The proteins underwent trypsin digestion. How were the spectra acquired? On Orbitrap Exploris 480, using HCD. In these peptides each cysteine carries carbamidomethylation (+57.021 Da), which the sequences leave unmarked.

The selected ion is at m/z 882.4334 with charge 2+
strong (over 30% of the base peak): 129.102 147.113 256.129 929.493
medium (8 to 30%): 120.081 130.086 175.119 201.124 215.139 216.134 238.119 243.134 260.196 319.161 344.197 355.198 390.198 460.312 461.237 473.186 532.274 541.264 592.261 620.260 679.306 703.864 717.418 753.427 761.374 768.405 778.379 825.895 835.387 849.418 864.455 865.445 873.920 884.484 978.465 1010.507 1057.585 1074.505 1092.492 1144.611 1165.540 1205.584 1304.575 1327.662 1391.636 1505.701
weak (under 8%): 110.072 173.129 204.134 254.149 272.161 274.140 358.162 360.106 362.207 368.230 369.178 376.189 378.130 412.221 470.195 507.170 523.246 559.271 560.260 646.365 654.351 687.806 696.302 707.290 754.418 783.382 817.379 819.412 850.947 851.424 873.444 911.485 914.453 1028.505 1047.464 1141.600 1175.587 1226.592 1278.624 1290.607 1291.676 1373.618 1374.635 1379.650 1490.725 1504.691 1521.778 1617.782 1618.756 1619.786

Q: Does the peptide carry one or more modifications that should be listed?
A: Yes, it is modified: oxidation on M12 and deamidation on N16.

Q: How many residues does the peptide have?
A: It contains 18 residues.

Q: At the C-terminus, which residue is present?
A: K, that is, lysine.

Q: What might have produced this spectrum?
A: ATTVGEINEAVM(ox)AAAN(deam)GK (confident)

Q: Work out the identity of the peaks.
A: 129.102 y_1-H2O; 130.086 y_1-NH3; 147.113 y_1; 204.134 y_2; 256.129 b_3-H2O; 274.140 b_3; 319.161 y_3; 355.198 b_4-H2O; 390.198 y_4; 412.221 b_5-H2O; 461.237 y_5; 532.274 y_6; 541.264 b_6-H2O; 559.271 b_6; 654.351 b_7-H2O; 679.306 y_7; 687.806 y_14-NH3(2+); 778.379 y_8; 849.418 y_9; 873.920 precursor-NH3(2+); 914.453 y_10-CH4SO; 978.465 y_10; 1028.505 y_11-CH4SO; 1074.505 y_11-H2O; 1092.492 y_11; 1205.584 y_12; 1373.618 y_14-H2O; 1374.635 b_14; 1391.636 y_14; 1490.725 y_15

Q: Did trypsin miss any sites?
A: The peptide contains none.

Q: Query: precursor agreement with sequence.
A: The calculated m/z equals 882.4276; accordingly, the error equals +6.5 ppm.

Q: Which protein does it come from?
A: Glyceraldehyde-3-phosphate dehydrogenase (gap, Q1MC35, Rhizobium johnstonii), residues 253 to 270.

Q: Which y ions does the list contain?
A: y1, y2, y3, y4, y5, y6, y7, y8, y9, y10, y11, y12, y14 and y15.